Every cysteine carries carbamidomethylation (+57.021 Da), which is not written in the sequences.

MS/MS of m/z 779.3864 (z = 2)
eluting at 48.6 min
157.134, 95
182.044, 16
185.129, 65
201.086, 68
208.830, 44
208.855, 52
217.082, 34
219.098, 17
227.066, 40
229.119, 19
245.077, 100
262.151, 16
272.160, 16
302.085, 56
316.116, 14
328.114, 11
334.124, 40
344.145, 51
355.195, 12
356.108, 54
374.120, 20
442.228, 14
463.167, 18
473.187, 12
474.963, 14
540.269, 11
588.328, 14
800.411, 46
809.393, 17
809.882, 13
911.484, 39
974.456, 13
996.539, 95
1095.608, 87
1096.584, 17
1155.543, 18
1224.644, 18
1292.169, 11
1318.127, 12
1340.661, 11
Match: ALSTSKPDPVVEDQ(deam)A
ID confidence: firm, 98%
Calculated monoisotopic mass: 1556.7570 Da
Share of listed intensity explained: 73%
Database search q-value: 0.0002
Marked peaks:
mz,ion
219.098,y2
334.124,y3
463.167,y4
185.129,b2
272.160,b3
588.328,b6
800.411,b8
996.539,b10
1095.608,b11
1224.644,b12
201.086,y2-H2O
316.116,y3-H2O
355.195,b4-H2O
442.228,b5-H2O
157.134,a2
217.082,int ED-CO
227.066,int ED-H2O
229.119,int VE
245.077,int ED
344.145,int VED
356.108,int EDQ(deam)-H2O
374.120,int EDQ(deam)
473.187,int VEDQ(deam)
540.269,int PVVED

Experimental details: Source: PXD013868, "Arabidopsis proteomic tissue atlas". Species of origin: Arabidopsis thaliana. The sample: strain: Columbia-0; genotype: wild type. The peptides come from proteins digested with trypsin. The instrument in this experiment was Q Exactive HF; ions were fragmented by HCD.